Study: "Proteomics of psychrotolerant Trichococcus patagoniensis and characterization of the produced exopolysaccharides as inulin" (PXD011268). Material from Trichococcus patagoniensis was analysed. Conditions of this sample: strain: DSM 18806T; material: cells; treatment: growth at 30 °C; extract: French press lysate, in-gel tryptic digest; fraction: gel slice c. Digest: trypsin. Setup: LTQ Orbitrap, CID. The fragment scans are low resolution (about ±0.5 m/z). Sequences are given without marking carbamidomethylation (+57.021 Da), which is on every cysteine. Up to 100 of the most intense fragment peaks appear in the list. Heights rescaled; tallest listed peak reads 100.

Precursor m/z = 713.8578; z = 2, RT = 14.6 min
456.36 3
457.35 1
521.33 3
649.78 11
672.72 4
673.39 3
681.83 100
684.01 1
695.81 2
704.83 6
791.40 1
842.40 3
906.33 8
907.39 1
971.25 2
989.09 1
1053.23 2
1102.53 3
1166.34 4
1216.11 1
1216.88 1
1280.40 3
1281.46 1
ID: SRLVSM(ox)TDM(ox)LNK (confidence 99%)
Modifications: oxidation on M6 and oxidation on M9; Mass error: +3.8 ppm; Matched intensity: 19%; Cleavages seen: 3 of 11; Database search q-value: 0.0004; Protein match: Fructose-bisphosphate aldolase (C8U37_11733, A0A2T5IF45); Position in protein: 2-13; Taxon: Trichococcus patagoniensis; Neutral mass: 1425.701 Da; Order not shown by the fragments: S1-V4, S5-D8, M9-N11
Matched peaks: 456.36 [b(4)] | 457.35 [b(4) M+1] | 521.33 [y(4)] | 673.39 [b(6)-NH3] | 704.83 [precursor-H2O++] | 906.33 [b(8)] | 907.39 [b(8) M+1] | 1280.40 [b(11)] | 1281.46 [b(11) M+1]